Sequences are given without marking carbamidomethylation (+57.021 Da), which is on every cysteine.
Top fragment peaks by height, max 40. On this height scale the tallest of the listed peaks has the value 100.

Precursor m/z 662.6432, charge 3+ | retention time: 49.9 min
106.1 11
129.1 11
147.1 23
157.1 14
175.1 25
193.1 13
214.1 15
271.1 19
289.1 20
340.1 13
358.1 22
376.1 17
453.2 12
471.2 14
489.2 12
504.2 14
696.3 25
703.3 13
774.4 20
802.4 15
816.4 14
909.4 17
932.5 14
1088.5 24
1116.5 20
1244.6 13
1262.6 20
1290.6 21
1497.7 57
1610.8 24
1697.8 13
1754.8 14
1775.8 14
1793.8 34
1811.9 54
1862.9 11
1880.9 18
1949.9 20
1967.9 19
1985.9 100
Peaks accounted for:
- a1, 129.1
- y1-H2O, 157.1
- y1, 175.1
- y2-H2O, 214.1
- y3-H2O, 271.1
- y3, 289.1
- y4-H2O, 358.1
- y4, 376.1
- y5-H2O, 471.2
- y5, 489.2
- b7, 703.3
- y17-H3PO4^2, 774.4
- b8, 816.4
- y10, 932.5
- b15, 1497.7
- b16, 1610.8
- b17, 1697.8
- b18, 1754.8
- b19-H2O, 1793.8
- b19, 1811.9
Top hit: RSPSSTSLS(+79.97)ATSGPTISGGR
How sure: 0.55
Also possible: RSPSSTSLSATSGPT(+79.97)ISGGR - 0.10; RSPSSTSLSATS(+79.97)GPTISGGR - 0.10; RSPSSTSLSAT(+79.97)SGPTISGGR - 0.05; another sequence or form - 0.20
Localization is not certain.
Neutral mass: 1984.908 Da

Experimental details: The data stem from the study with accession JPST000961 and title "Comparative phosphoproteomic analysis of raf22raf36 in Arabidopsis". The specimen is from Arabidopsis thaliana. Protein digestion was performed with trypsin. Instrument used: TripleTOF 5600. Low-resolution MS/MS; allow 0.5 m/z on fragment masses.